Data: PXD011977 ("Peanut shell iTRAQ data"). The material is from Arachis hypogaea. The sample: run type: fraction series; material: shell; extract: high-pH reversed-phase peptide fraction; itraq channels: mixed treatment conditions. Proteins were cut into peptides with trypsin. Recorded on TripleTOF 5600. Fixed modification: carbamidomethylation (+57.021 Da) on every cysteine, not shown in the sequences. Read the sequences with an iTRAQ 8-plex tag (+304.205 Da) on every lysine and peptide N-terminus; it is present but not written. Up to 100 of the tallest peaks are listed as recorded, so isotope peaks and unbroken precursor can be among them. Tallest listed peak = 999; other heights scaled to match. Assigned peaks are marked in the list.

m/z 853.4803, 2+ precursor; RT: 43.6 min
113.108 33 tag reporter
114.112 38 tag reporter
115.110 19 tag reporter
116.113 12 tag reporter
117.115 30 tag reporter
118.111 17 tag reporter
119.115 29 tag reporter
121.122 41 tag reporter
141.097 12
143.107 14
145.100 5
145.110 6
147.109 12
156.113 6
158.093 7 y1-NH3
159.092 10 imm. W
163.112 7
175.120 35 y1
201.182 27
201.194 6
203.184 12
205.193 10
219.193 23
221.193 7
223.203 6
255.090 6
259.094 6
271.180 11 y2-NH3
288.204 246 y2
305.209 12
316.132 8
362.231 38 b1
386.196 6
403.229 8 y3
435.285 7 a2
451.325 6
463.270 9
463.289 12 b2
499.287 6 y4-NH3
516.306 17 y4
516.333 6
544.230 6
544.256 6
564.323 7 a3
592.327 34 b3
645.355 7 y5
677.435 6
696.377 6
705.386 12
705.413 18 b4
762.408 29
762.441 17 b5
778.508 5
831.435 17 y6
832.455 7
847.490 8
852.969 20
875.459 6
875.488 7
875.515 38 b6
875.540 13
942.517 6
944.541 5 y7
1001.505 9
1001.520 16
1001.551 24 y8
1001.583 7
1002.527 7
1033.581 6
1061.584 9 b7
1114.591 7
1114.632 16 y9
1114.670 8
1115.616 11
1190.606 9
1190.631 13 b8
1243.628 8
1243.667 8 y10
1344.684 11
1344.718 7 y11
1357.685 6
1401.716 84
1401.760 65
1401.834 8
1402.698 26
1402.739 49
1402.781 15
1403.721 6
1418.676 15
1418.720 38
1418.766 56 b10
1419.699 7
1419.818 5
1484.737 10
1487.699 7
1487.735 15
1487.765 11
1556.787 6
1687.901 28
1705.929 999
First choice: GTELGIWELDLR, 99%
PTMs: only the fixed ones; Monoisotopic mass: 1704.9353 Da; Precursor error: +6.3 ppm; Intensity explained: 33%; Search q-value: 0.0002; Precursor neutral mass: 1704.946 Da